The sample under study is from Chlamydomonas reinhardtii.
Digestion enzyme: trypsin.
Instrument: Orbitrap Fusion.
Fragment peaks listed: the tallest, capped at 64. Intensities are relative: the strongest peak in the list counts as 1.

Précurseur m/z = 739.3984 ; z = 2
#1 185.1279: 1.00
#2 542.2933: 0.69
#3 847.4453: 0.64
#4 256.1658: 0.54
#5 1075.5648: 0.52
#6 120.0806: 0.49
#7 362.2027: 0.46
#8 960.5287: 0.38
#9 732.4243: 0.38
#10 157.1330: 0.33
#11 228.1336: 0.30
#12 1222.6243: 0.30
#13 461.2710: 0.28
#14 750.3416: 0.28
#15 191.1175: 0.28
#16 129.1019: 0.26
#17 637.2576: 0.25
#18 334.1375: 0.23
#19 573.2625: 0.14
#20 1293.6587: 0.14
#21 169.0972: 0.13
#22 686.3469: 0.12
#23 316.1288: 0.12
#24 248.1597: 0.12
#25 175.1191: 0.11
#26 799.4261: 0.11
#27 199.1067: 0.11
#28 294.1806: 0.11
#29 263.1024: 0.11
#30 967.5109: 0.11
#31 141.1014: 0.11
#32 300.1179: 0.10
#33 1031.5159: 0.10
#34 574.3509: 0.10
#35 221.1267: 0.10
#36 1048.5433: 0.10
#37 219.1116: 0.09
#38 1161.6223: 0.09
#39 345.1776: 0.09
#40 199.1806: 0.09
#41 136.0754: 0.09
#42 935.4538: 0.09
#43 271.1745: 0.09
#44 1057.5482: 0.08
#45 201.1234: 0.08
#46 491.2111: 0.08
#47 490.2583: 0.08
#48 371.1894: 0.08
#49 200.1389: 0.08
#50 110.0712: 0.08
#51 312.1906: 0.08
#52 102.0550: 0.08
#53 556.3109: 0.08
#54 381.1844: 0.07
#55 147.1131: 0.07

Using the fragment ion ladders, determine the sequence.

The precursor ion at m/z 739.3984 carries charge 2+, so its neutral mass is 1476.782 Da.

y series, read from the C-terminus, starting from water plus a proton (19.018):
y1 147.1131: +128.0953 = K
y2 248.1597: +101.0466 = T
y3 362.2027: +114.0430 = N
y4 461.2710: +99.0683 = V
y5 574.3509: +113.0799 = L/I
y7 732.4243: +158.0734 = a gap (could be A + S, or G + T, in either order)
y8 847.4453: +115.0210 = D
y9 960.5287: +113.0834 = L/I
y10 1075.5648: +115.0361 = D
y11 1222.6243: +147.0595 = F
y12 1293.6587: +71.0344 = A
From the final y ion to the whole peptide (MH+): 184.13 = a gap (could be A + L/I, in either order)

b ladder as read from the N-terminus, with a proton (1.007) as the base:
b2 185.1279: +184.1206 = a gap (could be A + L/I, in either order)
b3 256.1658: +71.0379 = A

Sequence with mass gaps: <gap 184.1206>AFDLD<gap 158.0734>LVNTK. L stands for leucine or isoleucine, which have the same mass.

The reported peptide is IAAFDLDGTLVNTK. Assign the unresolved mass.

IA weighs 184.121, for the gap of 184.1206.
GT weighs 158.069, for the gap of 158.0734.
Whole peptide: calculated 1476.782 Da, measured 1476.782.

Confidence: 99%
Identified fragments:
120.0806,imm F
129.1019,y1-H2O+
147.1131,y1+
157.1330,a2+
185.1279,b2+
191.1175,internal AF-CO
219.1116,internal AF
248.1597,y2+
256.1658,b3+
263.1024,internal FD
334.1375,internal AFD
345.1776,y3-NH3+
362.2027,y3+
461.2710,y4+
491.2111,internal FDLD
574.3509,y5+
732.4243,y7+
847.4453,y8+
960.5287,y9+
1057.5482,y10-H2O+
1075.5648,y10+
1222.6243,y11+
1293.6587,y12+
Probable co-eluting peptide: GGIAPDSVVEEEPAILADM[+15.9949]ER, 3+, precursor 738.69. Ions: y1+ 175.1191, b3+ 228.1336, y5+ 637.2576, y6+ 750.3416, y9+ 1031.5159